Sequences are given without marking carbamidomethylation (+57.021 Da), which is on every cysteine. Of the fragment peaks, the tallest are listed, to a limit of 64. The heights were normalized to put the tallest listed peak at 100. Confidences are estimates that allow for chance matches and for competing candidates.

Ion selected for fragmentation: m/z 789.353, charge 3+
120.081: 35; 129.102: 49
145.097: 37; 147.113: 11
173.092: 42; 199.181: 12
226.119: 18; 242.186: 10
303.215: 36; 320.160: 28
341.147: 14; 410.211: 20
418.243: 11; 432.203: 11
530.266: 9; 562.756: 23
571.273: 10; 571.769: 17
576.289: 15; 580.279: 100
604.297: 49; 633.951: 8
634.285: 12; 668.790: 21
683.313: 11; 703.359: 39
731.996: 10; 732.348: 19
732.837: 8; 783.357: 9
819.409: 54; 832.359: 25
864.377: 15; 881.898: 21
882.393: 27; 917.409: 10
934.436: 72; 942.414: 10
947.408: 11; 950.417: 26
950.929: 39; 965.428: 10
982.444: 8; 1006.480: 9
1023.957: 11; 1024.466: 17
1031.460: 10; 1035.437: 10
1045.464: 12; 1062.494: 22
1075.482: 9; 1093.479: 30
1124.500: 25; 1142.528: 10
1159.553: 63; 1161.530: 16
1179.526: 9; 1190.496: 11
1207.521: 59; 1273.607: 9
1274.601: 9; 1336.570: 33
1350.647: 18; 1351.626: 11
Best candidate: TAFFHVCTQ(+0.98)NPQDSQWDRK
Estimated probability: 0.85
Mods: deamidation on Q9
Molecular formula: C103H148N30O33S
Theoretical neutral mass: 2365.0546 Da
Matched intensity: 76%
From protein: Cyclic GMP-AMP synthase (CGAS, Q8N884)
Position in protein: 440-458
Organism: Homo sapiens
Observed mass: 2365.037 Da
Order not shown by the fragments: T1-A2, T8-Q9, S14-W16
Matched peaks:
120.081: 35 "imm F"; 129.102: 49 "y1-H2O"
145.097: 37 "a2"; 147.113: 11 "y1"
173.092: 42 "b2"; 199.181: 12 "n/a"
226.119: 18 "int PQ"; 242.186: 10 "n/a"
303.215: 36 "y2"; 320.160: 28 "b3"
341.147: 14 "int Q(+0.98)NP"; 410.211: 20 "y6²⁺"
418.243: 11 "y3"; 432.203: 11 "b7²⁺"
530.266: 9 "n/a"; 562.756: 23 "n/a"
571.273: 10 "y9-H2O²⁺"; 571.769: 17 "y9-NH3²⁺"
576.289: 15 "n/a"; 580.279: 100 "y9²⁺"
604.297: 49 "b5"; 633.951: 8 "n/a"
634.285: 12 "n/a"; 668.790: 21 "n/a"
683.313: 11 "n/a"; 703.359: 39 "b6"
731.996: 10 "y17³⁺"; 732.348: 19 "n/a"
732.837: 8 "n/a"; 783.357: 9 "precursor-H2O³⁺"
819.409: 54 "y6"; 832.359: 25 "y13²⁺"
864.377: 15 "n/a"; 881.898: 21 "y14²⁺"
882.393: 27 "y14²⁺ isotope"; 917.409: 10 "y7-NH3"
934.436: 72 "y7"; 942.414: 10 "n/a"
947.408: 11 "n/a"; 950.417: 26 "y15²⁺"
950.929: 39 "n/a"; 965.428: 10 "n/a"
982.444: 8 "n/a"; 1006.480: 9 "n/a"
1023.957: 11 "y16²⁺"; 1024.466: 17 "y16²⁺ isotope"
1031.460: 10 "n/a"; 1035.437: 10 "n/a"
1045.464: 12 "y8-NH3"; 1062.494: 22 "y8"
1075.482: 9 "b9-H2O"; 1093.479: 30 "b9"
1124.500: 25 "y18-NH3²⁺"; 1142.528: 10 "y9-NH3"
1159.553: 63 "y9"; 1161.530: 16 "n/a"
1179.526: 9 "a10"; 1190.496: 11 "b10-NH3"
1207.521: 59 "b10"; 1273.607: 9 "y10"
1274.601: 9 "y10 isotope"; 1336.570: 33 "n/a"
1350.647: 18 "n/a"; 1351.626: 11 "n/a"

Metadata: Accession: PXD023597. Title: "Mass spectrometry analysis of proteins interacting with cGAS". The sample was sourced from Homo sapiens. Sample details: strain: HEK293A; material: cell lysate immunoprecipitate; extract: S-protein agarose pull-down, SDS-PAGE gel slices, trypsin digest. The peptides result from digestion with trypsin. The fragmentation method was HCD, and the measurements were made on LTQ Orbitrap Elite.